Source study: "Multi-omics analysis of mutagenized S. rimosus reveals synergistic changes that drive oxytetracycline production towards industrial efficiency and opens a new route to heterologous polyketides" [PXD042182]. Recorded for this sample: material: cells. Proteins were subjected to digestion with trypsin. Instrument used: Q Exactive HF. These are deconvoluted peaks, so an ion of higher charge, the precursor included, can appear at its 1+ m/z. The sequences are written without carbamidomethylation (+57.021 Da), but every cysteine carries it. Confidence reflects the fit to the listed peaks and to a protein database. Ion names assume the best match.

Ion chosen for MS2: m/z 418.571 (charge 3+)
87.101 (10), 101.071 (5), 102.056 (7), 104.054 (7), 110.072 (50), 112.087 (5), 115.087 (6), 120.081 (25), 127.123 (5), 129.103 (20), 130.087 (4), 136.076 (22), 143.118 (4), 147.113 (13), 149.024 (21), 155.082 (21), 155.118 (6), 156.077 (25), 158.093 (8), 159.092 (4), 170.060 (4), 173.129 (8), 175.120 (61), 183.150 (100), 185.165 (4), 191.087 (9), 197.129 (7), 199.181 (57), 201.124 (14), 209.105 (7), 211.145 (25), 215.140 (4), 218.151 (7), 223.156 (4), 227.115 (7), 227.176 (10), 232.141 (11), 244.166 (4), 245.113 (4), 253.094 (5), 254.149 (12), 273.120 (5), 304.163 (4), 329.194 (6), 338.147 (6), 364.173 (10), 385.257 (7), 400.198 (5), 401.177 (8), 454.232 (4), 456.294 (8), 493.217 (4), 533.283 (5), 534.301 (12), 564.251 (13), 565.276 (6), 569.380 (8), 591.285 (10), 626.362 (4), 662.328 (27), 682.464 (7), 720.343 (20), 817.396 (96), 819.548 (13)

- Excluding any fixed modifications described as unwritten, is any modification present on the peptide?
  The answer is no.

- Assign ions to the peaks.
  y1 (156.077), y2 (227.115), y3 (364.173), y4 (493.217), y5 (564.251), y7 (720.343), y8 (817.396), b2 (227.176), y2-H2O (209.105), y8-H2O++ (400.198), a2 (199.181), internal PGV (254.149), internal AEH (338.147), internal PGVAE (454.232), Imm-E (102.056), Imm-H (110.072)

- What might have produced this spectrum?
  LLPIPGVAEHAH
Estimated confidence: very high
Also possible: none

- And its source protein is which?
  NADH dehydrogenase (ndh, A0ABY3YU93), residues 122 to 133.